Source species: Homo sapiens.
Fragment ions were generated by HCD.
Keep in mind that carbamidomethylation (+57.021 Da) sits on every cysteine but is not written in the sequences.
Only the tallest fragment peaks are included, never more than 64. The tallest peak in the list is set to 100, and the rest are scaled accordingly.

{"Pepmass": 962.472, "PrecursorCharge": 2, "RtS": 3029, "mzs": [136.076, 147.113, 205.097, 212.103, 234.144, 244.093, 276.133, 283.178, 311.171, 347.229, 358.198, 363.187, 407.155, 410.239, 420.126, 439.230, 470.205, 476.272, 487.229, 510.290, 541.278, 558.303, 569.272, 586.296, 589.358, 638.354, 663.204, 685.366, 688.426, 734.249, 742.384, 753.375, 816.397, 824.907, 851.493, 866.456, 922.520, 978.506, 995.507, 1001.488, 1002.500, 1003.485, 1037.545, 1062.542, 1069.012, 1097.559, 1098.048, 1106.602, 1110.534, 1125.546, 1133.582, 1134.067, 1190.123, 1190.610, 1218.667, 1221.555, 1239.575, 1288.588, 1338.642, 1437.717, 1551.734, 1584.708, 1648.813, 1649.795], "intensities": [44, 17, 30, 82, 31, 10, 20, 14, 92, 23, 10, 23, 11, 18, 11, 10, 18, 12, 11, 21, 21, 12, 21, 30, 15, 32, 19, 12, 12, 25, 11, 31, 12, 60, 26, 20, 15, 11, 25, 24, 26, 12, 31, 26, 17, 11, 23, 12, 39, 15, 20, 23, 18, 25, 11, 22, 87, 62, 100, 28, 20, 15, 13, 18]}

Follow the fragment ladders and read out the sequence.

The precursor at m/z 962.472 with charge 2+ has a neutral mass of 1922.929 Da.

y ladder, starting at 19.018 for water plus a proton, read from the C-terminus:
y1 147.113: +128.095 = K
y2 234.144: +87.031 = S
y3 347.229: +113.085 = L/I
y4 510.290: +163.061 = Y
y5 638.354: +128.064 = Q
y6 753.375: +115.021 = D
y7 866.456: +113.081 = L/I
y8 995.507: +129.051 = E
y9 1110.534: +115.027 = D
y10 1239.575: +129.041 = E
y11 1338.642: +99.067 = V
y12 1437.717: +99.075 = V
y14 1648.813: +211.096 = a gap that could be N + P
What remains between the final y ion and the whole peptide (MH+)? 275.12 = a gap that could be F + Q, or K + M(+15.99)

b ladder from the N-terminus, baseline proton = 1.007:
b2 205.097: +204.090 = a gap that could be F + G
b3 276.133: +71.036 = A
b5 487.229: +211.096 = a gap that could be N + P
b6 586.296: +99.067 = V
b7 685.366: +99.070 = V

From these steps alone: <204.090>A<211.096>VVEDELDQYLSK. Leu and Ile weigh the same, so both are written L.

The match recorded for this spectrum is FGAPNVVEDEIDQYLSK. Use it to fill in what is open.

204.090: FG, 204.090 by calculation
211.096: PN, 211.096 by calculation
Total: 1922.926 Da calculated, 1922.929 Da from the precursor.

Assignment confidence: confident, 99%
Peak labels: y(1) +K at 147.113; y(2) +S at 234.144; y(3) +L at 347.229; y(4) +Y at 510.290; y(5) +Q at 638.354; y(6) +D at 753.375; y(7) +I at 866.456; y(8) +E at 995.507; y(9) +D at 1110.534; y(10) +E at 1239.575; y(11) +V at 1338.642; y(12) +V at 1437.717; y(13) +N at 1551.734; y(14) +P at 1648.813; y(14)++ at 824.907; b(2) +FG at 205.097; b(3) +A at 276.133; b(5) +PN at 487.229; b(6) +V at 586.296; b(7) +V at 685.366; y(10)-H2O at 1221.555; y(14)-NH3++ at 816.397; b(5)-NH3 at 470.205; b(6)-NH3 at 569.272; a(6) at 558.303; PN internal at 212.103; DQ internal at 244.093; PNV internal at 311.171; DQY internal at 407.155; PNVV internal at 410.239; immonium Y at 136.076